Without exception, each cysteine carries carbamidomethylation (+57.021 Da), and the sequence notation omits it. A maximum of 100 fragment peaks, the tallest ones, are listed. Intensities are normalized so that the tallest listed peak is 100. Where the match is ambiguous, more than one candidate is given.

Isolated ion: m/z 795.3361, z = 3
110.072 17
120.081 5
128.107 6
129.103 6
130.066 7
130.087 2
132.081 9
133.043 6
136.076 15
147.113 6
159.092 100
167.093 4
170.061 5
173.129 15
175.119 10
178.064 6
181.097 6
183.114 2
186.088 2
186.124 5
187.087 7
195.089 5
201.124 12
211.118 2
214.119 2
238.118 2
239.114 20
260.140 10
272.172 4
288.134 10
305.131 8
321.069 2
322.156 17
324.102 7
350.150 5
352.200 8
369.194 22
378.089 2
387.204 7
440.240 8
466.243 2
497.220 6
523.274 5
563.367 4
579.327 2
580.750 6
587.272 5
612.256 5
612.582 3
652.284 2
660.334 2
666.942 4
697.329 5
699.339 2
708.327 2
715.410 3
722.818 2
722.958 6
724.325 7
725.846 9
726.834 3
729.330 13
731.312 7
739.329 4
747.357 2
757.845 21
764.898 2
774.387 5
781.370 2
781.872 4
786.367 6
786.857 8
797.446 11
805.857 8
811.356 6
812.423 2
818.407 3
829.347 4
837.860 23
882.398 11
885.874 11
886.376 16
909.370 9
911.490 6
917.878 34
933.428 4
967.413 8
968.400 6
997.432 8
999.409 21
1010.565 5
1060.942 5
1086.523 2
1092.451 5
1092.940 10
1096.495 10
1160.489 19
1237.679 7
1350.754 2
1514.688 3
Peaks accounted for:
ion	m/z
y1	175.119
y4	440.240
y5	587.272
y6	724.325
y7	811.356
y8	882.398
y9	997.432
y10	1160.489
y10(2+)	580.750
y13(2+)	729.330
y14	1514.688
y14(2+)	757.845
y15(2+)	837.860
y16(2+)	917.878
y17(2+)	999.409
y18(2+)	1092.451
b2	201.124
b3	387.204
y5-CH4SO	523.274
y6-CH4SO	660.334
y8-CH4SO	818.407
y9-CH4SO	933.428
y10-CH4SO	1096.495
y14-CH4SO(2+)	725.846
y15-CH4SO(2+)	805.857
y15-NH3(2+)	829.347
y16-CH4SO(2+)	885.874
y16-NH3(2+)	909.370
y17-CH4SO(2+)	967.413
b2-H2O	183.114
b3-H2O	369.194
b18-H2O(2+)	1060.942
a2	173.129
int(GH-CO)	167.093
int(GH)	195.089
int(TW-CO)	260.140
int(TW)	288.134
int(CC)	321.069
int(WY-CO)	322.156
int(YC)	324.102
int(WY)	350.150
int(CCG)	378.089
imm H	110.072
imm C(cam)	133.043
imm Y	136.076
imm W	159.092
y16-CH4SO(2+) M+1	886.376
Leading candidate: VTWYCCGPTVYDASHM[Oxidation]GHAR
Match probability: 99%
Monoisotopic mass: 2382.9932 Da; Mass error: -2.8 ppm; Share of listed intensity explained: 68%; Bonds covered: 14 of 19; Organism: Homo sapiens; Residues whose order the peaks leave open: V1-T2, P8-V10, G17-A19

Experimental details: The analysed material came from Homo sapiens. Conditions of this sample: material: cells; extract: HLA class I bound peptides (immunoprecipitation); fraction: SCX fraction 3. For these spectra the fragmentation method was HCD.